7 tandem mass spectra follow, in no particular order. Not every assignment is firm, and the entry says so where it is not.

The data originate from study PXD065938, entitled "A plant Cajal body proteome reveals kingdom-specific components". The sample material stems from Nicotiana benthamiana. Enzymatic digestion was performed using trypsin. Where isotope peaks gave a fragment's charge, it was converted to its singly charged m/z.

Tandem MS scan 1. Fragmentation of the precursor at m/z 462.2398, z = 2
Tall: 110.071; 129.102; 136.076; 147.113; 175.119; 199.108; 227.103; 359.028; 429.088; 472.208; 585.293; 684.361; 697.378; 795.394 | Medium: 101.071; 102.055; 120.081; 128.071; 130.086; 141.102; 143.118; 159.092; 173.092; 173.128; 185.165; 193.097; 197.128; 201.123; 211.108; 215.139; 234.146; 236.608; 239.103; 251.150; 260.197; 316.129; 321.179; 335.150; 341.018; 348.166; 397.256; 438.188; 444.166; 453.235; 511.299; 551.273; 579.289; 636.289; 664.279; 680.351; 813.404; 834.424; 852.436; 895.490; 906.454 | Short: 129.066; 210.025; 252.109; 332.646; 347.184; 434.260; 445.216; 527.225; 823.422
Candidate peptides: not identified

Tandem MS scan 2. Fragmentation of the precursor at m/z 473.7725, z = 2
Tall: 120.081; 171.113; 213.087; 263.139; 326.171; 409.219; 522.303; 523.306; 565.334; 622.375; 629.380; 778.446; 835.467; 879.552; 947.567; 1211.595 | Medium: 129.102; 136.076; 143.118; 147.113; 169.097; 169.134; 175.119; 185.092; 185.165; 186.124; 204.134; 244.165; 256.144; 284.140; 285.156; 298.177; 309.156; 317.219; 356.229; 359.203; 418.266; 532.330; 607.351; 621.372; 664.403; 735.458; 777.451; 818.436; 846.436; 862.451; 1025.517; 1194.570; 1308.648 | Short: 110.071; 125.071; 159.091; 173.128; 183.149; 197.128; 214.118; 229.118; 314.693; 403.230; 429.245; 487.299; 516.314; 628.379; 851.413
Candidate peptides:
1. [Delta:H(2)C(2)]-EGLVIAYR, 0.85
Share of listed intensity explained: 19%
Residues the ladder does not order: E1-G2, A6-Y7
Peak identities: b2 at 213.087, y3 at 409.219, y4 at 522.303, b3 at 326.171, y1 at 175.119, a2 at 185.092, y5 at 621.372, a3 at 298.177, immonium Y at 136.076

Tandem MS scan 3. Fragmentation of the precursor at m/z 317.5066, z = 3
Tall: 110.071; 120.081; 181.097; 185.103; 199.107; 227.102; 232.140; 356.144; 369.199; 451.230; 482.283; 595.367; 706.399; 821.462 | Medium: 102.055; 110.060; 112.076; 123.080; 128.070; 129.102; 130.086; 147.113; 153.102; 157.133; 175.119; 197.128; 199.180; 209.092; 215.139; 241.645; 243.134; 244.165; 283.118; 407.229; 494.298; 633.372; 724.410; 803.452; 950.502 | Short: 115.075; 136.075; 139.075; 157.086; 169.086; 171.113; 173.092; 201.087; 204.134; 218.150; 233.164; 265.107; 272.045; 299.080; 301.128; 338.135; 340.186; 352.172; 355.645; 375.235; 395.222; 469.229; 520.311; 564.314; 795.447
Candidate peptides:
1. [Delta:H(2)C(2)]-EAELIHGR, 0.85
Share of listed intensity explained: 56%
Residues the ladder does not order: none
Peak identities: y3 at 369.199, y3(2+) at 185.103, y2 at 232.140, immonium H at 110.071, y6-H2O at 706.399, b3 at 356.144, y4 at 482.283, a2 at 199.107, y5 at 595.367, b2 at 227.102, y1 at 175.119, prec at 950.502, immonium E at 102.055, a1 at 128.070, int EL-CO at 215.139, y4(2+) at 241.645, y6 at 724.410, b2-H2O at 209.092, int EL at 243.134, int AE at 201.087, y7 at 795.447, y3-NH3 at 352.172, b4 at 469.229, b3-H2O at 338.135, int AE-CO at 173.092

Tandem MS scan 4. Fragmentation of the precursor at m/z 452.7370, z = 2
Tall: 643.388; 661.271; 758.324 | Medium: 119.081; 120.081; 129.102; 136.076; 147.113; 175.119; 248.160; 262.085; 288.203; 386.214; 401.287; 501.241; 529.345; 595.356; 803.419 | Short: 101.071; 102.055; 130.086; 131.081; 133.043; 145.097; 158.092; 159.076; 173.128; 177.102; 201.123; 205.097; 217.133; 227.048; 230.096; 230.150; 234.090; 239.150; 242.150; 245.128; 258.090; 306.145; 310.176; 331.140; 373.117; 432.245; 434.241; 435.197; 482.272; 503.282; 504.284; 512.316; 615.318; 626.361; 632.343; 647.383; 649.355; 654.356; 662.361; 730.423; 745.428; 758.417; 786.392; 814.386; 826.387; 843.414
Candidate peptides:
1. TC[Carbamidomethyl]NQLLR, 0.99
Share of listed intensity explained: 30%
Residues the ladder does not order: none
Peak identities: y5 at 643.388, y1 at 175.119, y6 at 803.419, b2 at 262.085, y4 at 529.345, y2 at 288.203, y3 at 401.287, y6-NH3 at 786.392, a2 at 234.090, y5-NH3 at 626.361, immonium C(cam) at 133.043, immonium Q at 101.071, y1-NH3 at 158.092, y4-NH3 at 512.316

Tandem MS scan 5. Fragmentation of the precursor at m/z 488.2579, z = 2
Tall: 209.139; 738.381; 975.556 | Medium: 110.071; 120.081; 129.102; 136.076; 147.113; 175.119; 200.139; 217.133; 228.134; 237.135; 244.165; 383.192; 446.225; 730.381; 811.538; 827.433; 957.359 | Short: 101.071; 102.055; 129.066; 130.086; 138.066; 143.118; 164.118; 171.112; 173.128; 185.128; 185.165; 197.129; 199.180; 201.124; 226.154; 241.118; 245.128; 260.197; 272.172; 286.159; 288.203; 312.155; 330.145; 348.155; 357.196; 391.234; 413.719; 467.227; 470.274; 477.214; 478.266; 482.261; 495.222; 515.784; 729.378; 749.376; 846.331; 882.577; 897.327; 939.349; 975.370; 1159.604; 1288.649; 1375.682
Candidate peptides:
1. HVPYSFPK picked at isotope +1, 0.99
Share of listed intensity explained: 40%
Residues the ladder does not order: H1-V2, P3-Y4
Peak identities: y6 at 738.381, a2 at 209.139, b2 at 237.135, immonium H at 110.071, y2 at 244.165, y1-H2O at 129.102, immonium F at 120.081, immonium Y at 136.076, y1 at 147.113, y1-NH3 at 130.086, int PYSF at 495.222, int PYS at 348.155, y2-H2O at 226.154, y3 at 391.234, y4 at 478.266, int PYS-H2O at 330.145

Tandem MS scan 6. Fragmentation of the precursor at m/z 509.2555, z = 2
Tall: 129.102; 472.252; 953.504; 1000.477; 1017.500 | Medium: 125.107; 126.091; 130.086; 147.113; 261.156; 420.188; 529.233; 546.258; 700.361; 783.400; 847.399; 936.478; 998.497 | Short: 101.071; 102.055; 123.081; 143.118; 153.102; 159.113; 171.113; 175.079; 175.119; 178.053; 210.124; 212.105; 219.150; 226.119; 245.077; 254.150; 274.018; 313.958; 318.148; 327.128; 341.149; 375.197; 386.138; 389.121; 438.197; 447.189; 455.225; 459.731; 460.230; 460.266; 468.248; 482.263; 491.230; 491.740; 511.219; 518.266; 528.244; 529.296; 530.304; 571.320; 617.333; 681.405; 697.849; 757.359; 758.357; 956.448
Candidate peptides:
1. [Acetyl]-KM[Oxidation]EVPNNK, 0.90
Share of listed intensity explained: 56%
Residues the ladder does not order: none
Peak identities: prec at 1017.500, y4 at 472.252, y1-H2O at 129.102, y7 at 847.399, b4 at 546.258, y1 at 147.113, y6 at 700.361, y2 at 261.156, y1-NH3 at 130.086, y7-CH4SO at 783.400, b4-NH3 at 529.233, b1 at 171.113, y4-NH3 at 455.225, b4-CH4SO at 482.263, b2 at 318.148, b3 at 447.189, b2-CH4SO at 254.150, a1 at 143.118, a4 at 518.266, y3 at 375.197, y5 at 571.320, immonium E at 102.055, b4-H2O at 528.244, b6 at 757.359

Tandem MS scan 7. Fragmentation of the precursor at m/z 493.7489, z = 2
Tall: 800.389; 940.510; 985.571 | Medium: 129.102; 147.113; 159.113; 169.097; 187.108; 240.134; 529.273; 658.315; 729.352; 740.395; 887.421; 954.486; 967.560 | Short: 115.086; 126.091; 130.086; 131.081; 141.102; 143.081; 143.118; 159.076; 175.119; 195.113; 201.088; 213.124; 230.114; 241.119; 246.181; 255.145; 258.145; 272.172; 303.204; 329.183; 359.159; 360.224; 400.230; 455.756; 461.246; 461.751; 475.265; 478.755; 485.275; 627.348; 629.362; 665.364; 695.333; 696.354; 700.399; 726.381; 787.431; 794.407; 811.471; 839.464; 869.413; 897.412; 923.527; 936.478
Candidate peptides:
1. VSAAEEQPR, 0.75
Peak identities: y7 at 800.389, y8 at 887.421, y6 at 729.352, y5 at 658.315, a2 at 159.113, y4 at 529.273, b2 at 187.108, b3-H2O at 240.134, b2-H2O at 169.097, y2 at 272.172, y1 at 175.119, y3 at 400.230, y8-H2O at 869.413, b3 at 258.145, y2-NH3 at 255.145, int SAA at 230.114, b4 at 329.183, int SAAE at 359.159